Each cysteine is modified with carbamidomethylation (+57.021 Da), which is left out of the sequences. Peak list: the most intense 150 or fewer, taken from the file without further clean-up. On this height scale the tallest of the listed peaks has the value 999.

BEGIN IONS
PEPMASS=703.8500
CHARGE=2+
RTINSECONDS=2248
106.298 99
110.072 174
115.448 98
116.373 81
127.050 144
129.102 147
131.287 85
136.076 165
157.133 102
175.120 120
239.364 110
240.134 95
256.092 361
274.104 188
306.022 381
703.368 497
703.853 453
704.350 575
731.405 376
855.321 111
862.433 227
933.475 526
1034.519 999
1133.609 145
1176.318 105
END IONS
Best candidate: GSEVTAMLEKGER
P(correct): 99%
Modifications: none; Precursor error: -1.2 ppm; Intensity explained: 65%; Bond coverage: 6 of 12; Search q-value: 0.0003; Species: Homo sapiens; Observed mass: 1405.685 Da; Order not shown by the fragments: G1-E3, L8-E12
Peak assignments: y9 (1034.519) | prec++ iso1 (704.350) | y8 (933.475) | prec++ (703.853) | y6 (731.405) | b3-H2O (256.092) | y7 (862.433) | b3 (274.104) | y10 (1133.609) | b2-H2O (127.050) | y1 (175.120)

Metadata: The sample material stems from Homo sapiens. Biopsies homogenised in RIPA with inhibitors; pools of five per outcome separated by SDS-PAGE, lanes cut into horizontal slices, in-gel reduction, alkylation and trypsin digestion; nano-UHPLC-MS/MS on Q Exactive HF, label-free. The peptides come from proteins digested with trypsin. Analysis was carried out on Q Exactive HF.